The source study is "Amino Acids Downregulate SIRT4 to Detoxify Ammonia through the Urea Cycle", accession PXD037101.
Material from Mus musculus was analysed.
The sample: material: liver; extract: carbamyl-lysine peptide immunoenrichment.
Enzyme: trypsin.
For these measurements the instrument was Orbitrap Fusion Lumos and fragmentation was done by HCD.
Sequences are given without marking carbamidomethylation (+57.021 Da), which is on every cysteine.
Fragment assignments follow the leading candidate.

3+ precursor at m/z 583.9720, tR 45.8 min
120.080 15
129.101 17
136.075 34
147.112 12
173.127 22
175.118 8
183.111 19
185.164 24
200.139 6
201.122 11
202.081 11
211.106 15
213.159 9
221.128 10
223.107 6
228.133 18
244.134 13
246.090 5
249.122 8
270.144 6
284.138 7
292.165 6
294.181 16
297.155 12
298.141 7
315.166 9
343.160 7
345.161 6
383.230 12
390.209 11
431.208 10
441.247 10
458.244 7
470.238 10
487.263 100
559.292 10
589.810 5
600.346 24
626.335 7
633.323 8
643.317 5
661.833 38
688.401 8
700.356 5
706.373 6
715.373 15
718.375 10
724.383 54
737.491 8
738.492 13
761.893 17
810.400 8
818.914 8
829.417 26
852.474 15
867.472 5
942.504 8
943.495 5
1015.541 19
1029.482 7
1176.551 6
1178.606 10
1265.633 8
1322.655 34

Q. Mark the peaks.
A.
147.112 → y1 +K
294.181 → y2 +F
441.247 → y3 +F
221.128 → y3++
724.383 → y5 +PW
852.474 → y6 +K
1015.541 → y7 +Y
1178.606 → y8 +Y
589.810 → y8++
1265.633 → y9 +S
633.323 → y9++
1322.655 → y10 +G
661.833 → y10++
718.375 → y11++ +I
761.893 → y12++ +S
818.914 → y13++ +N
228.133 → b2 +LN
315.166 → b3 +S
129.101 → y1-H2O
810.400 → y13-NH3++
211.106 → b2-NH3
297.155 → b3-H2O
298.141 → b3-NH3
200.139 → a2
173.127 → internal-SI-CO
183.111 → internal-SI-H2O
201.122 → internal-SI
202.081 → internal-NS
284.138 → internal-PW
292.165 → internal-YK
431.208 → internal-PWF
120.080 → imm. F
136.075 → imm. Y

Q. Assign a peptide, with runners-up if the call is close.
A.
1. LNSIGSYYKPWFFK | 99%

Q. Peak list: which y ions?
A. y1, y2, y3, y5, y6, y7, y8, y9, y10, y11, y12 and y13.

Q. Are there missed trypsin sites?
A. Count: 0.

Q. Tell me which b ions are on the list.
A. b2 and b3.

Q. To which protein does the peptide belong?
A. Delta(24)-sterol reductase (Dhcr24, Q8VCH6), residues 293 to 306.